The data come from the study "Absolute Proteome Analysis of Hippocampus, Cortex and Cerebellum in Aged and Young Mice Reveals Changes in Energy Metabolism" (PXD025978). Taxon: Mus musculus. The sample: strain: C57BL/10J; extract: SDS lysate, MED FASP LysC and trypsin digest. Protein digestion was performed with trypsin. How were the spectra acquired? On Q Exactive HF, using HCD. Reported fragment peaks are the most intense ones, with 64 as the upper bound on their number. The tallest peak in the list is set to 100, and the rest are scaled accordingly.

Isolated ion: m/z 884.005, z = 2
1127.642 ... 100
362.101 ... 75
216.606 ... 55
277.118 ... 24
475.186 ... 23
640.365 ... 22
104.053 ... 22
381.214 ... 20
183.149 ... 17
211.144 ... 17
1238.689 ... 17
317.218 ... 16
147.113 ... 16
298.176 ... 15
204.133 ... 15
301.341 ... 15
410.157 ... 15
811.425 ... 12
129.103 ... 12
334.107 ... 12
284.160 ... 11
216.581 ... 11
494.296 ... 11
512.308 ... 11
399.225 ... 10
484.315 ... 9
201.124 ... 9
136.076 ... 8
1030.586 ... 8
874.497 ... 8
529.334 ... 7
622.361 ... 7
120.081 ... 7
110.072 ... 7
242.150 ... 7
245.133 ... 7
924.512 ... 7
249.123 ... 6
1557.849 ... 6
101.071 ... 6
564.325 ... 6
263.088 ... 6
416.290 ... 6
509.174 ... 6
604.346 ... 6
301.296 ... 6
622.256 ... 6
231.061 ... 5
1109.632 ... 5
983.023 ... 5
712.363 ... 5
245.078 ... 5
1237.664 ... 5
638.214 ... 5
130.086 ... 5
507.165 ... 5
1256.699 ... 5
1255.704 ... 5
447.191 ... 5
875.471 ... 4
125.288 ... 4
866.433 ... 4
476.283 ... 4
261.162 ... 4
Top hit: PLSTLQPGVNSGTVVLGK
Confidence in the match: 99%
PTMs: none; Calculated monoisotopic mass: 1765.9938 Da; Share of listed intensity explained: 46%; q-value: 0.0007; Measured neutral mass: 1765.995 Da; Order taken from the database: P1-L2, G8-V9, N10-V14
Labelled peaks: 101.071 is imm Q | 129.103 is y_1-H2O | 130.086 is y_1-NH3 | 147.113 is y_1 | 183.149 is a_2 | 201.124 is int(LS) | 204.133 is y_2 | 211.144 is b_2 | 242.150 is int(LQ) | 298.176 is b_3 | 317.218 is y_3 | 381.214 is b_4-H2O | 399.225 is b_4 | 416.290 is y_4 | 484.315 is a_5 | 494.296 is b_5-H2O | 512.308 is b_5 | 564.325 is y_12++ | 622.361 is b_6-H2O | 640.365 is b_6 | 874.497 is y_9 | 1030.586 is y_11 | 1109.632 is y_12-H2O | 1127.642 is y_12 | 1255.704 is y_13 | 1256.699 is y_13 13C